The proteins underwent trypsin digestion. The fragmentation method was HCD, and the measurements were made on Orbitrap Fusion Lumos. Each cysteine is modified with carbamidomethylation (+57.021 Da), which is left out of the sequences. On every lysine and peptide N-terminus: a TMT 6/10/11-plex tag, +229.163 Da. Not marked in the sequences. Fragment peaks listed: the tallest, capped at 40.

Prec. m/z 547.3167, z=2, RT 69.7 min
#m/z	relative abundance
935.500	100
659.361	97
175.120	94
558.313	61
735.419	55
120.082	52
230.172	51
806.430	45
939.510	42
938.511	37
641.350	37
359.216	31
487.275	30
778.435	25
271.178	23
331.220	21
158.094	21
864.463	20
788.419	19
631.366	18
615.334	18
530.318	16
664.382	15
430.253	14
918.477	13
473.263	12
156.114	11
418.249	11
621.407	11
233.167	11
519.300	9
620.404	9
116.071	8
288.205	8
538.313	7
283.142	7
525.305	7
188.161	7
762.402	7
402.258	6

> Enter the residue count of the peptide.
The peptide has 8 residues.

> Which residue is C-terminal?
Arginine, written R.

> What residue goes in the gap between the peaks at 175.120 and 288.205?
The observed gap, 113.085, agrees with the residue mass of leucine or isoleucine (L/I), 113.084.

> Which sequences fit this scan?
EAGATFLR
Estimated probability: 0.99
Lower-ranked matches: -

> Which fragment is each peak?
120.08 → F immonium
158.09 → y(1)-NH3
175.12 → y(1)
230.17 → whole tag
271.18 → y(2)-NH3
288.21 → y(2)
331.22 → a(1)
359.22 → b(1)
402.26 → a(2)
418.25 → y(3)-NH3
430.25 → b(2)
487.28 → b(3)
519.30 → y(4)-NH3
530.32 → a(4)
538.31 → prec-H2O 2+
558.31 → b(4)
631.37 → a(5)
641.35 → b(5)-H2O
659.36 → b(5)
664.38 → y(6)
735.42 → y(7)
778.44 → a(6)
788.42 → b(6)-H2O
806.43 → b(6)

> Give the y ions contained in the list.
y1, y2, y6 and y7.

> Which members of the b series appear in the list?
b1, b2, b3, b4, b5 and b6.

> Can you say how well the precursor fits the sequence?
The m/z calculates to 547.3138, so the error is +5.3 ppm.

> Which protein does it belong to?
Phospho-2-dehydro-3-deoxyheptonate aldolase (Dhaf_3394, B8FPI0), residues 119 to 126.